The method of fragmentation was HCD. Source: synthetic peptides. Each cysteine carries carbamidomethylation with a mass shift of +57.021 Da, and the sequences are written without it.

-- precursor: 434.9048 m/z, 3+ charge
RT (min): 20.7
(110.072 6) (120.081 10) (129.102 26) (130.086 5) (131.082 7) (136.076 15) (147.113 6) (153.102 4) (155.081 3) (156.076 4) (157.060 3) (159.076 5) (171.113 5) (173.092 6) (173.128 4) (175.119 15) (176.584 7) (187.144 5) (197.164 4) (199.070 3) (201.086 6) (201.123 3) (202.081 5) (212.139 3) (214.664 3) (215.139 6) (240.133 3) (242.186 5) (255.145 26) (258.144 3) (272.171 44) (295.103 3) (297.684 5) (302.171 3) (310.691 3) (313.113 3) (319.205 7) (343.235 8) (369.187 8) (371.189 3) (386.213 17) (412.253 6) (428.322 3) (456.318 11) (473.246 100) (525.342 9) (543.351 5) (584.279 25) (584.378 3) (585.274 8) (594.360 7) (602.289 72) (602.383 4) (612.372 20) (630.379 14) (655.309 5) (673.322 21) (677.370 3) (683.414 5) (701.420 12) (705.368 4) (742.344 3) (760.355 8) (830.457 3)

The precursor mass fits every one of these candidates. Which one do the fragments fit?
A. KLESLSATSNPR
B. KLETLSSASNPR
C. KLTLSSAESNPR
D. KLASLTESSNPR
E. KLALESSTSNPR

Answer: C (KLTLSSAESNPR). b and y ions matched: 6 for A, 6 for B, 14 for C, 6 for D and 6 for E.

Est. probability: 0.99
Identified fragments:
131.082: internal-SA-CO
159.076: internal-SA
173.092: internal-AE-CO
173.128: internal-LS-CO
175.119: y1
187.144: internal-LT-CO
201.086: internal-AE
201.123: internal-LS
202.081: internal-SN
215.139: internal-LT
242.186: b2
255.145: y2-NH3
272.171: y2
302.171: internal-TLS
343.235: b3
369.187: y3-NH3
386.213: y3
428.322: a4
456.318: b4
473.246: y4
525.342: b5-H2O
543.351: b5
584.279: y5-H2O
602.289: y5
602.383: a6
612.372: b6-H2O
630.379: b6
655.309: y6-H2O
673.322: y6
683.414: b7-H2O
701.420: b7
742.344: y7-H2O
760.355: y7
830.457: b8